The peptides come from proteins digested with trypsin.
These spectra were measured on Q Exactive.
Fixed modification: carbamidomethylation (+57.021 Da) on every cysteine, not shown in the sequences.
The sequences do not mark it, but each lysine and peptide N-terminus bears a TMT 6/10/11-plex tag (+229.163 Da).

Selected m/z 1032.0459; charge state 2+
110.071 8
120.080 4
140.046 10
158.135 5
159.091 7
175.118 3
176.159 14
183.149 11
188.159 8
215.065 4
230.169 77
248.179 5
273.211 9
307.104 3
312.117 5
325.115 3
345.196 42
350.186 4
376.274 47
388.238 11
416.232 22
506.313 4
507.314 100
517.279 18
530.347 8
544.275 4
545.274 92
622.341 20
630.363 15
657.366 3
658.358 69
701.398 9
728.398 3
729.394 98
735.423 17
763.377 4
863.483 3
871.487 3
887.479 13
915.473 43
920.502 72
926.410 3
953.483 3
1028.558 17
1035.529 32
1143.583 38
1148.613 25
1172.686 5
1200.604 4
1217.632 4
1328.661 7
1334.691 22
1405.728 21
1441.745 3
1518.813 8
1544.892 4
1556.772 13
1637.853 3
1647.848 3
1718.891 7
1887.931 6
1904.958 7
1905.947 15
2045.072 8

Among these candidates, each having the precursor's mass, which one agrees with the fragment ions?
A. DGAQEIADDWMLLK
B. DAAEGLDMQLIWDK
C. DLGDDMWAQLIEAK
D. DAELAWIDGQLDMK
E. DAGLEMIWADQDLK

D; DAELAWIDGQLDMK. Matches among the b and y ions: 3 for A, 5 for B, 3 for C, 25 for D and 5 for E.

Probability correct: 99%
Identified fragments: 507.31 -> y2; 729.39 -> b5; 545.27 -> b3; 230.17 -> intact tag; 920.50 -> y6; 658.36 -> b4; 376.27 -> y1; 915.47 -> b6; 345.20 -> b1; 1143.58 -> b8; 1035.53 -> y7; 1148.61 -> y8; 1334.69 -> y9; 416.23 -> b2; 1405.73 -> y10; 622.34 -> y3; 517.28 -> a3; 735.42 -> y4; 1028.56 -> b7; 630.36 -> a4; 1556.77 -> b12; 887.48 -> a6; 388.24 -> a2; 701.40 -> a5; 1518.81 -> y11; 1328.66 -> b10; 159.09 -> imm. W; 1718.89 -> y13; 1200.60 -> b9; 1441.75 -> b11; 863.48 -> y5; 1647.85 -> y12